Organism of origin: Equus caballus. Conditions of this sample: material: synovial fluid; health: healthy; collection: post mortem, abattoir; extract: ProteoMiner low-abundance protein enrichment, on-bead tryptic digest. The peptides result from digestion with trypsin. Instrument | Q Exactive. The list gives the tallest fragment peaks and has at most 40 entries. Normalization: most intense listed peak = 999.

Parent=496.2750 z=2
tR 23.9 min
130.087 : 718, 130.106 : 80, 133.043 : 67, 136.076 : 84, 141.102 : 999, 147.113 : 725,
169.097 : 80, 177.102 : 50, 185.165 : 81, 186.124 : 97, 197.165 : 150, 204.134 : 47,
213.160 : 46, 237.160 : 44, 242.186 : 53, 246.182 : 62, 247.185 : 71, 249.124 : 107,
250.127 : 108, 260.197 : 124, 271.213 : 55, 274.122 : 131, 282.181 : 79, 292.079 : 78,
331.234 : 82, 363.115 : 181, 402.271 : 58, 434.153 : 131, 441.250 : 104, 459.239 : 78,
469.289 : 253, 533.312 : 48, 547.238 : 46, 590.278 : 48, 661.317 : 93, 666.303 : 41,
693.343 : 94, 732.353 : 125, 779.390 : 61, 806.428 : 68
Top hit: (cam)-KLC(cam)MAALK
Certainty: fairly high, 85%
Chemical formula: C42H78N12O11S2 | Calculated monoisotopic mass: 990.5354 Da | Explained intensity: 55% | Bonds covered: 7 of 7 | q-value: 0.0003 | Precursor neutral mass: 990.535 Da | Residues whose order the peaks leave open: none
Peak identities:
y1-NH3 130.087
immonium C(cam) 133.043
y1 147.113
b1 186.124
y2-H2O 242.186
y2 260.197
a2 271.213
internal LC(cam) 274.122
b2-NH3 282.181
internal C(cam)M 292.079
y3 331.234
internal C(cam)MA 363.115
y4 402.271
internal C(cam)MAA 434.153
b3 459.239
y5 533.312
b4 590.278
b5 661.317
y6 693.343
b6 732.353
y7 806.428